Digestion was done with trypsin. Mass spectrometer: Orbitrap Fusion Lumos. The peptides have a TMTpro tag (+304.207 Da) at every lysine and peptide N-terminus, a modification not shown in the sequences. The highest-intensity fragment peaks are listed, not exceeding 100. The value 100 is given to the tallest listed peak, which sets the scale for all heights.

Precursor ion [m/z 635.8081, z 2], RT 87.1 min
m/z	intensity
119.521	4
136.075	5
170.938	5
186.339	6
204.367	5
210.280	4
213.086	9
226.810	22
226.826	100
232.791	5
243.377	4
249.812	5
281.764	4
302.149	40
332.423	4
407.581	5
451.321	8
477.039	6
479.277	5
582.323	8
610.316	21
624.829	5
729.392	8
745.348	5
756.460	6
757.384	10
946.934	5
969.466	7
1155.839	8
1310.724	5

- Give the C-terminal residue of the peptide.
  Tryptophan, W.

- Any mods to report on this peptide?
  None to report.

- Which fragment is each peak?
  302.15 y2, 479.28 b2, 582.32 a3, 610.32 b3, 729.39 a4, 757.38 b4, 969.47 b6

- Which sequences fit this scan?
  1) SSMFPDPW (95%)

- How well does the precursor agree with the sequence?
  We calculate m/z 635.8085, so the error is -0.6 ppm.

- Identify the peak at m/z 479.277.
  Peak m/z 479.277 -> b2: the first 2 residues (SS), charge 1+.

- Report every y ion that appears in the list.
  y2.